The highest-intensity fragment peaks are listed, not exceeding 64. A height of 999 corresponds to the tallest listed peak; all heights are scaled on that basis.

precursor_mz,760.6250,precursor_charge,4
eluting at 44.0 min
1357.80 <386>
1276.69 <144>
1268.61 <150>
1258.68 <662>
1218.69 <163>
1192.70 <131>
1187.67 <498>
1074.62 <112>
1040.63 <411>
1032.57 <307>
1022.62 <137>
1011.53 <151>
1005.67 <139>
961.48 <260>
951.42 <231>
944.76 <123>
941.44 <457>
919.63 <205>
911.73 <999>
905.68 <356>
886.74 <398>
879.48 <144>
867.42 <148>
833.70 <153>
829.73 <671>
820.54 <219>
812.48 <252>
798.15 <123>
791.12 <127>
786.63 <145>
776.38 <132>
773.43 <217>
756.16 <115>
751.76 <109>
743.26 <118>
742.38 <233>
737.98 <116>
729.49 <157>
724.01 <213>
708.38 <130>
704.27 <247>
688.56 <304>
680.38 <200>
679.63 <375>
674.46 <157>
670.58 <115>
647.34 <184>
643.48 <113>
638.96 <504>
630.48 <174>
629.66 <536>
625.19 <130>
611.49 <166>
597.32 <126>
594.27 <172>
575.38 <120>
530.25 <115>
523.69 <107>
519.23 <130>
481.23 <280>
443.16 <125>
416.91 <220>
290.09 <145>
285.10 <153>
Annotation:
285.10: y2
519.23: b6
597.32: y5
679.63: y12++
708.38: y6-NH3
756.16: prec-H2O++++
786.63: y14++
812.48: y7
829.73: y15++
879.48: y25+++
886.74: y16++
911.73: y26+++
941.44: y8
1011.53: b11
1022.62: y9-H2O
1040.63: y9
1187.67: y10
1192.70: y22++
1258.68: y11
1268.61: b13
1357.80: y12
Putative peptide: GSYPGGHGIGQQELSDVVAFVESQIAKHE
ID confidence: 99%
Monoisotopic mass: 3038.4734 Da; Error: -0.8 ppm; Cleavages seen: 16 of 28; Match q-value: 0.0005; Precursor neutral mass: 3038.471 Da; Residues the ladder does not order: G1-Y3, G8-Q11, Q12-E13, D16-V17, S23-Q24, I25-K27, H28-E29

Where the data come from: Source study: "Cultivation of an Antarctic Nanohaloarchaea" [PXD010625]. Experimental condition: run type: fraction series; organism: Candidatus Nanohaloarchaeum antarcticus with Halorubrum lacusprofundi (enrichment co-culture); material: cells (whole cell protein extract); extract: SDS-PAGE gel slice, in-gel trypsin digest; fraction: gel slice below 52 kDa. Protease for the digest: trypsin. Instrument of acquisition: Orbitrap Fusion Lumos. Fragment tolerance: 0.5 m/z.